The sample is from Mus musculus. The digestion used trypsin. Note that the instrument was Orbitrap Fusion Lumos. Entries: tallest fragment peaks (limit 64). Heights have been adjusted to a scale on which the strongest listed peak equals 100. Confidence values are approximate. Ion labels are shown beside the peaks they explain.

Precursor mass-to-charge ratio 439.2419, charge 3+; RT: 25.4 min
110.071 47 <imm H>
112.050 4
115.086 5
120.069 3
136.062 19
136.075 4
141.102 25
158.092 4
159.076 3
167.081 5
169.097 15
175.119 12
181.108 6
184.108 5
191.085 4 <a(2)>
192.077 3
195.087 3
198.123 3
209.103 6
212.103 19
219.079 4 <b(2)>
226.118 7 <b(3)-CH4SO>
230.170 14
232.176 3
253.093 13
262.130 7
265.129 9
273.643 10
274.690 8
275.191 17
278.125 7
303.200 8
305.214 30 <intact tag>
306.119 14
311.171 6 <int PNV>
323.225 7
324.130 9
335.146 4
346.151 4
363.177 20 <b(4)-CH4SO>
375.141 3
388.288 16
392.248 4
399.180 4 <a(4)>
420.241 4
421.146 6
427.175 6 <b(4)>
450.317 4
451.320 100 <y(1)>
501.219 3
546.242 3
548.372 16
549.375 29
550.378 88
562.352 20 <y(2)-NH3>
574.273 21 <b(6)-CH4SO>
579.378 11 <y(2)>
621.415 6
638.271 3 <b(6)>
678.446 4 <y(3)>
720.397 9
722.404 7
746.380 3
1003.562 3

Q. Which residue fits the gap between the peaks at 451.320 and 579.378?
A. Measured gap 128.058 versus residue mass 128.059: a match to glutamine (Q).

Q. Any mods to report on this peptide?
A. Yes, modified as follows: oxidation on M1 and a TMTpro tag on K9.

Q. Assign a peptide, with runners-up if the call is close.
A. M[Oxidation]AAHPNVQK[TMTpro] - highly likely

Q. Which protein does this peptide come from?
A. Utrophin (Utrn, E9Q6R7), residues 2197 to 2205.